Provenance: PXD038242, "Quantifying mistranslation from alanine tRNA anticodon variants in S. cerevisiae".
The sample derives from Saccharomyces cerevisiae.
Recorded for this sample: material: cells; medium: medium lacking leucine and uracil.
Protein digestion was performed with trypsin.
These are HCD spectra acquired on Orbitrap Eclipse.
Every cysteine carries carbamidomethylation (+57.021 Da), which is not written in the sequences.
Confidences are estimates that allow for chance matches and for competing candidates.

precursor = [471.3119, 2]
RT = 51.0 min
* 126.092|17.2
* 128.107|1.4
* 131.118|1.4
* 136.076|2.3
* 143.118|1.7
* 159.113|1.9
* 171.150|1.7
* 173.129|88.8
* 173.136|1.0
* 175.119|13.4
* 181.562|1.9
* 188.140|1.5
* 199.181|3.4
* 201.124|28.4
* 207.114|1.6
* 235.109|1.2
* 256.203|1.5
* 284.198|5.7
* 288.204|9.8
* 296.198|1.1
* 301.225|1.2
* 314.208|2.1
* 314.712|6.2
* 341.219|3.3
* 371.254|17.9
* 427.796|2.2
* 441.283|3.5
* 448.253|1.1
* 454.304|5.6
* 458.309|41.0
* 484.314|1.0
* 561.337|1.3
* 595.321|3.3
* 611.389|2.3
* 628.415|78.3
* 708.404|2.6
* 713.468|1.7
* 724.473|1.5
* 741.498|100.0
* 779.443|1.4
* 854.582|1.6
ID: SLLK(ac)K(ac)IR
Estimated confidence: 55%
Could also be: SLLK(ac)K(ac)LR, probability 35%
I/L variants: identical fragment masses.
Neutral mass: 940.609 Da
Marked peaks, taking the likeliest candidate: y(5) 741.498; a(2) 173.129; y(4) 628.415; y(3) 458.309; b(2) 201.124; y(5)++ 371.254; imm(K(ac)-NH3) 126.092; y(1) 175.119; y(2) 288.204; y(4)++ 314.712; internal LK(ac) 284.198; internal LK(ac)K(ac) 454.304; y(3)-NH3 441.283; internal K(ac)K(ac) 341.219; y(4)-NH3 611.389; y(6)++ 427.796; b(3) 314.208; imm(K(ac)) 143.118; y(6) 854.582; internal LK(ac)-CO 256.203; y(5)-NH3 724.473; b(3)-H2O 296.198; b(4) 484.314